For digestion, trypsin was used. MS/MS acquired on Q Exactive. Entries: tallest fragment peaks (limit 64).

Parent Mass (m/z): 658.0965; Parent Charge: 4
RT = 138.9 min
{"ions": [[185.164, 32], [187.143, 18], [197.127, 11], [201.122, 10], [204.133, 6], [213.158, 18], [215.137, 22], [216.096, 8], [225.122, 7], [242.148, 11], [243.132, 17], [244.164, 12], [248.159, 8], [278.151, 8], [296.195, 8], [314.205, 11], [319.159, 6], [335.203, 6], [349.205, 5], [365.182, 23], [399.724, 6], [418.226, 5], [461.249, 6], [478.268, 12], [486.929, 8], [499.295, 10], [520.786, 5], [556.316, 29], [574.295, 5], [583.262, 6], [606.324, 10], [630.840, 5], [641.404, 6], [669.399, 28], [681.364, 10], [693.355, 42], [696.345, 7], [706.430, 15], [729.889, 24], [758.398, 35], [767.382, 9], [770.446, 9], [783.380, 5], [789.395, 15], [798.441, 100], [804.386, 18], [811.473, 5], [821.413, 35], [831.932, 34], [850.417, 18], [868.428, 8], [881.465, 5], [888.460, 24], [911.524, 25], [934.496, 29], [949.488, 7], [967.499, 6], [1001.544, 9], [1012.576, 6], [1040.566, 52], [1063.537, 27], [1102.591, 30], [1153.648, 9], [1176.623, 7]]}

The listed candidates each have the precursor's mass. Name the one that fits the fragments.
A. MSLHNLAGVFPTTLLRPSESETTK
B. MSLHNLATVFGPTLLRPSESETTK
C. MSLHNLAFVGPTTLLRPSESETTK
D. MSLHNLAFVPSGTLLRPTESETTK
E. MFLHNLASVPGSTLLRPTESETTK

Result: B, MSLHNLATVFGPTLLRPSESETTK.

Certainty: 99%
Fragment matches:
| m/z | ion |
|---|---|
| 248.159 | y2 |
| 349.205 | y3 |
| 486.929 | y13^3+ |
| 574.295 | y10^2+ |
| 583.262 | b5 |
| 630.840 | y11^2+ |
| 681.364 | y12^2+ |
| 696.345 | b6 |
| 729.889 | y13^2+ |
| 758.398 | y14^2+ |
| 767.382 | b7 |
| 831.932 | y15^2+ |
| 850.417 | b8-18 |
| 868.428 | b8 |
| 881.465 | y16^2+ |
| 949.488 | b9-18 |
| 967.499 | b9 |